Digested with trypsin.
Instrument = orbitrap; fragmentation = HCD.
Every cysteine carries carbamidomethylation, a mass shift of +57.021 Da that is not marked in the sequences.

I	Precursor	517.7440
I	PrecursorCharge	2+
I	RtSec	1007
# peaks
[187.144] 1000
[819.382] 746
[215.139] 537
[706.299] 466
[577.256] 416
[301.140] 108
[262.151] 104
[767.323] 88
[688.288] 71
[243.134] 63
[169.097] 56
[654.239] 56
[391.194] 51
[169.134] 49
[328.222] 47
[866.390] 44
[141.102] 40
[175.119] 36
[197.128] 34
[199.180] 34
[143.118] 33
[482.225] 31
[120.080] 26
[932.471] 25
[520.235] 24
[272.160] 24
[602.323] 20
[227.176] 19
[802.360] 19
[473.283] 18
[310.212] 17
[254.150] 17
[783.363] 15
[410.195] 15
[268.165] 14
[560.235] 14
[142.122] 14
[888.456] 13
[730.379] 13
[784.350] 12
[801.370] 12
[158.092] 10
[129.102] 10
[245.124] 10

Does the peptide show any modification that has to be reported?
No.

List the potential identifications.
SGALEADESR
ID confidence: 99%

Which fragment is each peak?
819.38 (y7), 215.14 (internal LE-CO), 706.30 (y6), 577.26 (y5), 262.15 (y2), 688.29 (y6-H2O), 243.13 (internal LE), 391.19 (y3), 175.12 (y1), 802.36 (y7-NH3), 410.20 (y7++), 560.24 (y5-NH3), 801.37 (y7-H2O), 158.09 (y1-NH3), 245.12 (y2-NH3)